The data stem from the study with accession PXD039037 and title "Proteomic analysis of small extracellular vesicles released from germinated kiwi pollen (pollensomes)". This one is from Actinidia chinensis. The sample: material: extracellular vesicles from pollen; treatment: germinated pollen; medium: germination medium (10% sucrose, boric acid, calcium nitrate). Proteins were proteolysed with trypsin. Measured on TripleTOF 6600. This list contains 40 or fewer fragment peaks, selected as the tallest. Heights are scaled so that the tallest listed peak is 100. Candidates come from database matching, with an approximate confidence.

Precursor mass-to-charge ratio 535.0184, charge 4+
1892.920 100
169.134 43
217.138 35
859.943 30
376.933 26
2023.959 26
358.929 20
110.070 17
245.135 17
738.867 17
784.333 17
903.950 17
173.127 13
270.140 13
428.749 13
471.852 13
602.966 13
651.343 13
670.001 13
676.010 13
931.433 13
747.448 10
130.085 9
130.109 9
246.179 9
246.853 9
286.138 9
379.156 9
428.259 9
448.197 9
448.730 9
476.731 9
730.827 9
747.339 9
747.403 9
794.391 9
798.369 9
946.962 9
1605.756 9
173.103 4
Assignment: IMSSIEQKEESKGNENSVK (0.90)
Mods: none; Chemical formula: C87H149N25O35S; Calculated monoisotopic mass: 2136.0369 Da; Cleavages seen: 6 of 18; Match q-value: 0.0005; From protein: 14-3-3-like protein GF14 iota (CEY00_Acc06388, A0A2R6RFN9); Observed mass: 2136.044 Da; Order not shown by the fragments: Q7-S17, V18-K19
Peaks accounted for: 130.09 (y1-NH3); 217.14 (a2); 245.14 (b2); 246.18 (y2); 738.87 (y13++); 794.39 (y14-H2O++); 859.94 (y15++); 946.96 (y17++); 1605.76 (y14); 1892.92 (y17); 2023.96 (y18)